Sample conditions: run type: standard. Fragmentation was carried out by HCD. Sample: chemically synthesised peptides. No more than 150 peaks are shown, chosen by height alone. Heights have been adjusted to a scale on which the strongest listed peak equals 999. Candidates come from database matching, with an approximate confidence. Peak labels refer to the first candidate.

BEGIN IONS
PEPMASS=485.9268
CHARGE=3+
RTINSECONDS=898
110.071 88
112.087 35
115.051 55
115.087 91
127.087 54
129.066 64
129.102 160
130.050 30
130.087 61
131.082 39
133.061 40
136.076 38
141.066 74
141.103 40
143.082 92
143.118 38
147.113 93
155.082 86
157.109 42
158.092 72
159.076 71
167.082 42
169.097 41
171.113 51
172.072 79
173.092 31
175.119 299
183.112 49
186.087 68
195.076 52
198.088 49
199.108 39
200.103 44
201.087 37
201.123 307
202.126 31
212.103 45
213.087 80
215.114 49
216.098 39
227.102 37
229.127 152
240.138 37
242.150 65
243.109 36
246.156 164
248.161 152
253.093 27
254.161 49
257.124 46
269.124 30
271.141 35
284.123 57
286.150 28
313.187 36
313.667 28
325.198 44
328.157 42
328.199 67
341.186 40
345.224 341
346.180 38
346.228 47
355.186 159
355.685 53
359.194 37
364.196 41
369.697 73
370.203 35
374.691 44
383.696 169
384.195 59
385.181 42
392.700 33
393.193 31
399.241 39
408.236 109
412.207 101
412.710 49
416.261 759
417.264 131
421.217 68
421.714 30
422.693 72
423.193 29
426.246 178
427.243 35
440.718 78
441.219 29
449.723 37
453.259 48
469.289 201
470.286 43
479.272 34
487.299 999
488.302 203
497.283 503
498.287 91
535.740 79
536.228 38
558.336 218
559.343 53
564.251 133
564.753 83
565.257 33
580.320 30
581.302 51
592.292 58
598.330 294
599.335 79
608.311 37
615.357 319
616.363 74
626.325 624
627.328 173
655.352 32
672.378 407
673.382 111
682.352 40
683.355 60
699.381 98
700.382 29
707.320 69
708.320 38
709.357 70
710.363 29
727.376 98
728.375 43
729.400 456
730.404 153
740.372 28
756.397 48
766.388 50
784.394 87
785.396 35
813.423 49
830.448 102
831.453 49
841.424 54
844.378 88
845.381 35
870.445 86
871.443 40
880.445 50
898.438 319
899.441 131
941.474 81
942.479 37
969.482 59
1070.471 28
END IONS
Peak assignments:
ion	m/z
y1	175.12
y2	246.16
y3	345.22
y4	416.26
y6	558.34
y7	615.36
y8	672.38
y9	729.40
y10	830.45
b2	254.16
b3	325.20
b4	426.25
b5	497.28
b6	626.33
b6^2+	313.67
b7	727.38
b8	784.39
b8^2+	392.70
b9	841.42
b10	898.44
b10^2+	449.72
b11	969.48
y1-H2O	157.11
y1-NH3	158.09
y2-NH3	229.13
y3-NH3	328.20
y7-NH3	598.33
y8-NH3	655.35
y10-NH3	813.42
y11-H2O	941.47
b4-H2O	408.24
b5-H2O	479.27
b5-H2O^2+	240.14
b6-H2O	608.31
b7-H2O	709.36
b7-H2O^2+	355.19
b8-H2O	766.39
b8-H2O^2+	383.70
b9-H2O^2+	412.21
b10-H2O^2+	440.72
a5	469.29
a7	699.38
a8	756.40
a10	870.45
internal-GG	115.05
internal-AA-CO	115.09
internal-GA	129.07
internal-TG-CO	131.08
internal-TG-H2O	141.07
internal-PA-CO	141.10
internal-AA	143.08
internal-AV-CO	143.12
internal-AT-H2O	155.08
internal-TG	159.08
internal-PA	169.10
internal-AV	171.11
internal-GGG	172.07
internal-AT	173.09
internal-GGA	186.09
internal-TGG-H2O	198.09
internal-GAA	200.10
internal-AE	201.09
internal-TGG	216.10
internal-AAV	242.15
internal-GGGA	243.11
internal-GGAA	257.12
internal-GAAA	271.14
internal-AAAV	313.19
imm. R-NH3	112.09
y3 13C	346.23
b7-H2O^2+ 13C	355.69
b8-H2O^2+ 13C	384.20
b9-H2O^2+ 13C	412.71
y4 13C	417.26
b10-H2O^2+ 13C	441.22
b5 13C	498.29
y6 13C	559.34
y7-NH3 13C	599.34
y7 13C	616.36
b6 13C	627.33
y8 13C	673.38
a7 13C	700.38
b7-H2O 13C	710.36
b7 13C	728.38
y9 13C	730.40
b8 13C	785.40
y10 13C	831.45
a10 13C	871.44
b10 13C	899.44
y11-H2O 13C	942.48
Proposed peptide: RPATAETGGGAAAVAR [0.99]
PTMs: none
Elemental formula: C59H102N22O21
Calculated mass: 1454.7590 Da
Mass error: -0.3 ppm
Intensity explained: 69%
Cleavages seen: 14 of 15
Order not fixed by the main ion series: R1-P2